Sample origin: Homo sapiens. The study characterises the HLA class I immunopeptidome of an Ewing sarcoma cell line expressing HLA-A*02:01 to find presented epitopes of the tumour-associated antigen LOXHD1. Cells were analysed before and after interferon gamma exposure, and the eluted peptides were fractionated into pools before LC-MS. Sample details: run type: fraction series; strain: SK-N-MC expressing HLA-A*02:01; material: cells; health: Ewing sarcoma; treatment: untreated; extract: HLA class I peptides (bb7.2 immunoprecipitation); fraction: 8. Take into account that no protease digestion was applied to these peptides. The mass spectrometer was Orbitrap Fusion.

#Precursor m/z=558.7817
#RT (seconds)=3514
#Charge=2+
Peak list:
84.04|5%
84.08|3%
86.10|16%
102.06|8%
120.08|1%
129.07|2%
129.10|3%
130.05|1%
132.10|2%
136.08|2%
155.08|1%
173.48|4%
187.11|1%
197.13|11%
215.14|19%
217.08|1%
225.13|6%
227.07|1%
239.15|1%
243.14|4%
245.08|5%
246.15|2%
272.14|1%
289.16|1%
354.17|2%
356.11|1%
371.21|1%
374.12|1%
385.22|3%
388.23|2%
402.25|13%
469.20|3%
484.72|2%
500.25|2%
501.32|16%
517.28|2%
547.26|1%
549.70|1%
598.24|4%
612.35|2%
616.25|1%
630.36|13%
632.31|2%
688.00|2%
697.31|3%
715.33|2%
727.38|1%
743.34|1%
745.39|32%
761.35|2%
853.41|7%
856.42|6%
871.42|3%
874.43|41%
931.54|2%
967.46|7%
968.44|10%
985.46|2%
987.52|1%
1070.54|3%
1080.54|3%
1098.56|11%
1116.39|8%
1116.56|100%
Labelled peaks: 132.10: y1 | 246.15: y2 | 402.25: y3 | 501.32: y4 | 630.36: y5 | 745.39: y6 | 874.43: y7 | 987.52: y8 | 243.14: b2 | 616.25: b5 | 871.42: b7 | 985.46: b8 | 385.22: y3-NH3 | 612.35: y5-H2O | 727.38: y6-H2O | 856.42: y7-H2O | 225.13: b2-H2O | 354.17: b3-H2O | 469.20: b4-H2O | 598.24: b5-H2O | 697.31: b6-H2O | 853.41: b7-H2O | 967.46: b8-H2O | 968.44: b8-NH3 | 484.72: b8-NH3^2 | 102.06: a1 | 215.14: a2 | 1116.56: p | 217.08: int(ED-CO) | 227.07: int(ED-H2O) | 245.08: int(ED) | 356.11: int(EDE-H2O) | 374.12: int(EDE) | 500.25: int(DEVR) | 84.04: immonium E-H2O | 86.10: immonium L/I
Proposed peptide: ELEDEVRNL
Match probability: 0.99
Modified residues: none; Elemental formula: C46H77N13O19; Calculated mass: 1115.5459 Da; Precursor mass error: +2.7 ppm; Cleavages seen: 8 of 8; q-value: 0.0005; Protein's organism: Homo sapiens